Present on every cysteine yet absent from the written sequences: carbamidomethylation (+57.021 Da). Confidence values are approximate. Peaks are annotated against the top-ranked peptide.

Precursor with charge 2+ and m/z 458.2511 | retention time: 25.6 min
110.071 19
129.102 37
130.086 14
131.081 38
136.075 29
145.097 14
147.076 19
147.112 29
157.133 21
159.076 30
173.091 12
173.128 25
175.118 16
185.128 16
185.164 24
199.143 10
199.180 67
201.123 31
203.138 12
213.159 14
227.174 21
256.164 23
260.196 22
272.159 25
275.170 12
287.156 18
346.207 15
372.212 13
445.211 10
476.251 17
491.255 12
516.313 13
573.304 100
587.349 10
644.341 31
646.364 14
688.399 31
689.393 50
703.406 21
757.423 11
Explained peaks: y1 +K = 147.112, y4 +PTM = 476.251, y5 +P = 573.304, y5^2+ = 287.156, y6 +A = 644.341, y7 +L = 757.423, b2 +SA = 159.076, b3 +L = 272.159, y1-H2O = 129.102, y1-NH3 = 130.086, a2 = 131.081, int(ALA) = 256.164
Possible peptides: {"SALAPPTMK": "confident"}
Mods: none; Theoretical neutral mass: 914.4895 Da; Precursor mass error: -2.1 ppm; Bonds covered: 5 of 8; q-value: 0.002; Precursor neutral mass: 914.488 Da; Cleavage: one end was not made by the enzyme

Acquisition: The sample under study is from Actinia fragacea. The sample: extract: SDT buffer protein extract, trypsin digest. Peptides were generated by digestion with trypsin. Measured on Q Exactive HF (HCD).